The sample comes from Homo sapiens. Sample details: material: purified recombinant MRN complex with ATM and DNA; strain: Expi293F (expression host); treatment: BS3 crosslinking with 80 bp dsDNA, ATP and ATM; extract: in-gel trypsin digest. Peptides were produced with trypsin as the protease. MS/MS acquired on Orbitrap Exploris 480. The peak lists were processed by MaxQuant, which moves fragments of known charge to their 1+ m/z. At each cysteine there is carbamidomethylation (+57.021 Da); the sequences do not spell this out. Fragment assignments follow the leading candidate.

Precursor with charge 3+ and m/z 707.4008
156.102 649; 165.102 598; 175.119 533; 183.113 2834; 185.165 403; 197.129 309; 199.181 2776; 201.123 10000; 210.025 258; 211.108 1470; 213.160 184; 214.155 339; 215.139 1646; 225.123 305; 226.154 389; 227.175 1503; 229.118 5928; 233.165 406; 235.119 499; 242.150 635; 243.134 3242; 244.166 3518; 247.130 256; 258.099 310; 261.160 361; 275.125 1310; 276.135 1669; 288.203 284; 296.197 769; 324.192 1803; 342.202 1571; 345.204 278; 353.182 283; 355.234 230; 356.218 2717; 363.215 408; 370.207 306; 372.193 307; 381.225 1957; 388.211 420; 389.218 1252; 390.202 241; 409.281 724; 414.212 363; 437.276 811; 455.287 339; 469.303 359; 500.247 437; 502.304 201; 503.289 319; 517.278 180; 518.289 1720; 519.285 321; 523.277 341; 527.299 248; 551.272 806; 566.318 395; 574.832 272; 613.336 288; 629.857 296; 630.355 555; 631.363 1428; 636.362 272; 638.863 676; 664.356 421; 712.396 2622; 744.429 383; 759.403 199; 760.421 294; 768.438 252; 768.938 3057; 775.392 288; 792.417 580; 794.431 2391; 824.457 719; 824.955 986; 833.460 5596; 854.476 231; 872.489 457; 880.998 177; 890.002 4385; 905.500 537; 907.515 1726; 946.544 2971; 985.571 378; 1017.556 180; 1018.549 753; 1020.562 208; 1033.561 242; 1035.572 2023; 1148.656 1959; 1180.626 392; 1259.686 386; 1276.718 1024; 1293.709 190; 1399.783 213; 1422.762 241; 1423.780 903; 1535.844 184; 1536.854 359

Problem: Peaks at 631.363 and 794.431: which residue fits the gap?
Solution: The step is 163.068; tyrosine (Y) has residue mass 163.063 and matches it.

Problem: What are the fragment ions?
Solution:
- 244.166: y2 +PK
- 381.225: y3 +H
- 518.289: y4 +H
- 631.363: y5 +I
- 794.431: y6 +Y
- 907.515: y7 +I
- 1035.572: y8 +Q
- 1148.656: y9 +L
- 574.832: y9^2
- 1276.718: y10 +Q
- 638.863: y10^2
- 1423.780: y11 +F
- 712.396: y11^2
- 768.938: y12^2 +L
- 833.460: y13^2 +E
- 890.002: y14^2 +I
- 946.544: y15^2 +I
- 229.118: b2 +EV
- 342.202: b3 +I
- 455.287: b4 +I
- 226.154: y2-H2O
- 363.215: y3-H2O
- 1018.549: y8-NH3
- 1259.686: y10-NH3
- 630.355: y10-NH3^2
- 760.421: y12-NH3^2
- 824.457: y13-H2O^2
- 880.998: y14-H2O^2
- 211.108: b2-H2O
- 324.192: b3-H2O
- 437.276: b4-H2O
- 566.318: b5-H2O
- 201.123: a2
- 185.165: internal VI-CO
- 199.181: internal II-CO
- 213.160: internal VI
- 214.155: internal QL-CO
- 215.139: internal IE-CO
- 225.123: internal IE-H2O
- 227.175: internal II
- 233.165: internal LF-CO
- 235.119: internal HP
- 242.150: internal QL
- 243.134: internal IE
- 247.130: internal HH-CO
- 261.160: internal LF
- 275.125: internal HH
- 276.135: internal FQ
- 355.234: internal LQI
- 356.218: internal IIE
- 370.207: internal QLQ
- 372.193: internal ELF-H2O
- 388.211: internal IHH
- 389.218: internal LFQ
- 390.202: internal ELF
- 414.212: internal YIH
- 469.303: internal IIEL
- 502.304: internal LFQL
- 503.289: internal IELF
- 517.278: internal FQLQ
- 527.299: internal IYIH
- 551.272: internal YIHH
- 824.955: y13-H2O^2 iso1

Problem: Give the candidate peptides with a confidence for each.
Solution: EVIIELFQLQIYIHHPK (0.99)

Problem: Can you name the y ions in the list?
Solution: y2, y3, y4, y5, y6, y7, y8, y9, y10, y11, y12, y13, y14 and y15.